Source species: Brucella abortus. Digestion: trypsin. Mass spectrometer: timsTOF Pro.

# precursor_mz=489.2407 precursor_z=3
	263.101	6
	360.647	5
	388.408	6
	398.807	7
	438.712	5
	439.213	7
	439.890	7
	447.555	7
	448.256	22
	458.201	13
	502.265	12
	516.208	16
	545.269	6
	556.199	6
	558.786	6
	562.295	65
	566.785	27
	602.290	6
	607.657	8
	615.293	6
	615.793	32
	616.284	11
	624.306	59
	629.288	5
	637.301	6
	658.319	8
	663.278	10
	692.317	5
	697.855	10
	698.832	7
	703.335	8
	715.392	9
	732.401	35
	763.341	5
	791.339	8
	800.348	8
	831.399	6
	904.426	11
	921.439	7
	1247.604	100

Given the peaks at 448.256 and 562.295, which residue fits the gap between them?
Between the peaks lies a gap of 114.039, matching asparagine (N), for which the residue mass is 114.043.

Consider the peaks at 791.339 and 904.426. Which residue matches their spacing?
The two peaks differ by 113.087; this matches leucine or isoleucine (L/I), residue mass 113.084.

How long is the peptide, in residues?
13 residues long.

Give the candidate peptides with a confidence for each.
AFDERDGINTATR
Confidence: almost certain

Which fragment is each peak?
| m/z | ion |
|---|---|
| 448.256 | y4+ |
| 458.201 | int(ERDG) |
| 502.265 | y9++ |
| 516.208 | int(DERD) |
| 545.269 | y5-NH3+ |
| 562.295 | y5+ |
| 566.785 | y10++ |
| 615.293 | y11-H2O++ |
| 615.793 | y11-NH3++ |
| 624.306 | y11++ |
| 637.301 | b12-H2O++ |
| 732.401 | y7+ |
| 763.341 | a7+ |
| 791.339 | b7+ |
| 904.426 | b8+ |
| 1247.604 | y11+ |